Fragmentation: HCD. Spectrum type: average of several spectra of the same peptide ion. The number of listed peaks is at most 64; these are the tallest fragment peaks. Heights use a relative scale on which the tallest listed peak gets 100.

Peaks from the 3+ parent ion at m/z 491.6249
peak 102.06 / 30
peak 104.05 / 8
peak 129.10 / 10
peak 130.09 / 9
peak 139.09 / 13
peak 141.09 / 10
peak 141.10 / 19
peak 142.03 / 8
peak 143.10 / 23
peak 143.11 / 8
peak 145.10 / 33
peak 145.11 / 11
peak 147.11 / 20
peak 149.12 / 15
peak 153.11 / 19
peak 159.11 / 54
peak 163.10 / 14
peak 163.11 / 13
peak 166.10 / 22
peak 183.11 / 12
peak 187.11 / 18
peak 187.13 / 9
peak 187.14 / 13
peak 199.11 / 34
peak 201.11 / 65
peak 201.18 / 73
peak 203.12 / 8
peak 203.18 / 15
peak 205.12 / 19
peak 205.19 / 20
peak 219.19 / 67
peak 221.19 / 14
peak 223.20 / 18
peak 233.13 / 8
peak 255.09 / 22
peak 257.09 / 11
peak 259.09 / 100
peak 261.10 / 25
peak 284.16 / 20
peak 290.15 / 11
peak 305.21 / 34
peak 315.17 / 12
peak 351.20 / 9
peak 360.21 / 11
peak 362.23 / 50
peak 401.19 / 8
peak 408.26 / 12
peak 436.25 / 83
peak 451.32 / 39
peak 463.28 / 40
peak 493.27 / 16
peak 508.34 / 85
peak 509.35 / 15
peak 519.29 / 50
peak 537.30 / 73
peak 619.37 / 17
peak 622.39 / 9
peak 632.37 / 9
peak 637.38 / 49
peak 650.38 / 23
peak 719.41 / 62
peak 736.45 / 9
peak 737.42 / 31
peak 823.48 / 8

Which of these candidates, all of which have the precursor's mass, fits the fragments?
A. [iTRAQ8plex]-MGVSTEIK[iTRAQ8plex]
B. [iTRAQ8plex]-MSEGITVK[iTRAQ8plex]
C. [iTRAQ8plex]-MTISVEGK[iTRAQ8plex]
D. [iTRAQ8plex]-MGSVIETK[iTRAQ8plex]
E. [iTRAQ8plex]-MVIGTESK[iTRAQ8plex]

C ([iTRAQ8plex]-MTISVEGK[iTRAQ8plex]).

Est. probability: 0.99
Fragment ions:
y2	508.34
b1	436.25
b2	537.30
b4-H2O	719.41
b2-H2O	519.29
y3	637.38
y1	451.32
whole tag	305.21
b4	737.42
imm E	102.06
b3	650.38
y3-H2O	619.37
y2 M+1	509.35
a1	408.26
b3-H2O	632.37
y4	736.45
a3	622.39
y5	823.48
imm M	104.05